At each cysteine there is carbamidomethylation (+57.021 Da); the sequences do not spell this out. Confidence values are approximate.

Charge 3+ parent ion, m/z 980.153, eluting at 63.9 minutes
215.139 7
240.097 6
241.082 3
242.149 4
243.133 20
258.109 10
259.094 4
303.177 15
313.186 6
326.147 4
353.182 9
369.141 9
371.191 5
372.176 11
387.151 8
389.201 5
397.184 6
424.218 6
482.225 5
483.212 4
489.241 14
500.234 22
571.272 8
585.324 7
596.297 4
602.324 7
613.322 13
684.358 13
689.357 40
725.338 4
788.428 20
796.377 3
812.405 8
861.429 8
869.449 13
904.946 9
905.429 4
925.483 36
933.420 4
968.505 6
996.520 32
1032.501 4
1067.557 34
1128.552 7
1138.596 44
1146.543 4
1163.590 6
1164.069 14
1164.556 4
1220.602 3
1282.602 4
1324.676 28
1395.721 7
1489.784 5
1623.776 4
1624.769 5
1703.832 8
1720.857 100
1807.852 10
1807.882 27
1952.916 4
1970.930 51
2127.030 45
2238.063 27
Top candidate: LEEQLAQGVYSPGGNAWAAAHVSLGEQR
How sure: secure
Mods: none
Chemical formula: C128H196N38O42
Source protein: Suppressor of anucleate metulae protein B (SMACR_06115, A0A8S9A2U7)
Protein's organism: Sordaria macrospora
Order taken from the database: L1-E2, G8-V9, P12-N15, G25-E26, Q27-R28
What each peak is: y17 at 1720.86 | y19 at 1970.93 | y21 at 2127.03 | y11 at 1138.60 | y6 at 689.36 | y8 at 925.48 | y10 at 1067.56 | y9 at 996.52 | y12 at 1324.68 | y18 at 1807.88 | y22-NH3 at 2238.06 | b4 at 500.23 | b2 at 243.13 | y7 at 788.43 | y2 at 303.18 | y4 at 489.24 | b5 at 613.32 | b6 at 684.36 | b3 at 372.18 | internal EQ at 258.11 | internal EQL-H2O at 353.18 | internal EEQ-H2O at 369.14 | internal EEQ at 387.15 | y17-NH3 at 1703.83 | b7 at 812.41 | y5 at 602.32 | y13 at 1395.72 | a5 at 585.32 | a2 at 215.14 | internal EQ-H2O at 240.10 | internal PGGNA at 397.18 | b9 at 968.51 | internal QLA at 313.19 | b4-H2O at 482.23 | internal EQL at 371.19 | y19-H2O at 1952.92 | b4-NH3 at 483.21 | internal PGGN at 326.15 | internal EE at 259.09 | internal QL at 242.15 | b5-NH3 at 596.30 | internal EE-H2O at 241.08

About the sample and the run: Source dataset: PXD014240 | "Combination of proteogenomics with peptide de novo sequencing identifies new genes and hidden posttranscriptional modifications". The sample under study is from Sordaria macrospora. Recorded for this sample: strain: R19027 (wild type); genotype: wild type; genome: PRJNA391581; material: mycelium; time: 7 days; medium: BMM liquid medium; method: trypsin digestion, pH 8. The digest was prepared with trypsin.